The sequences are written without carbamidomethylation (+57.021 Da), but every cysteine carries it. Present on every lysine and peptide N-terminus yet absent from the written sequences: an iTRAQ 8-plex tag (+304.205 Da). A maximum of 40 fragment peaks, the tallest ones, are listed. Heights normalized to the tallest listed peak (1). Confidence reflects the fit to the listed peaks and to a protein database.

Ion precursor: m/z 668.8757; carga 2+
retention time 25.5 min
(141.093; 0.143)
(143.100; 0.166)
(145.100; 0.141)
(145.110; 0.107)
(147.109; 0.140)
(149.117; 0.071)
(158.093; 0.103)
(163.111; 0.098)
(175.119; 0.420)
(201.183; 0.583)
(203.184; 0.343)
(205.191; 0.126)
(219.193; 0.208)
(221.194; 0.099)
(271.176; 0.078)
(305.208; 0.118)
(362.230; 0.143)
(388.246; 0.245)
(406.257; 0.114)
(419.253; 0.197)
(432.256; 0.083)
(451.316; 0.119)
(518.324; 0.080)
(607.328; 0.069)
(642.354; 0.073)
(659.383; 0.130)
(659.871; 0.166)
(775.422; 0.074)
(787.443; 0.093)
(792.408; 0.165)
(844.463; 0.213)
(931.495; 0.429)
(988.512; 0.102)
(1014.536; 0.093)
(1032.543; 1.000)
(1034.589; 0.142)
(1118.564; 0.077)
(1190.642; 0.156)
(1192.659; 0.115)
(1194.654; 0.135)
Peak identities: 158.093 = y1-17 | 175.119 = y1 | 271.176 = y2-17 | 406.257 = b1 | 432.256 = y4 | 642.354 = y7-17 | 659.383 = y7 | 659.871 = p-18^2 | 787.443 = y9 | 792.408 = b7 | 844.463 = y10 | 931.495 = y11
Putative peptide: TSGGAGGLGSLR
How sure: 0.99
Mods: only the fixed ones; Chemical formula: C48[13C]7H97N18[15N]O19; Calculated monoisotopic mass: 1335.7413 Da; Precursor mass error: -3.4 ppm

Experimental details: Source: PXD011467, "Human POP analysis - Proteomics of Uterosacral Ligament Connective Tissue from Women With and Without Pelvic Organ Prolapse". The sample was prepared from Homo sapiens. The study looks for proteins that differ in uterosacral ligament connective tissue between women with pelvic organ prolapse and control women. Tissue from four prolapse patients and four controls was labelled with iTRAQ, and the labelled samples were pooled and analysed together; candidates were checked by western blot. Experimental condition: material: uterosacral ligament connective tissue. Cleavage enzyme: trypsin. Spectra from Q Exactive.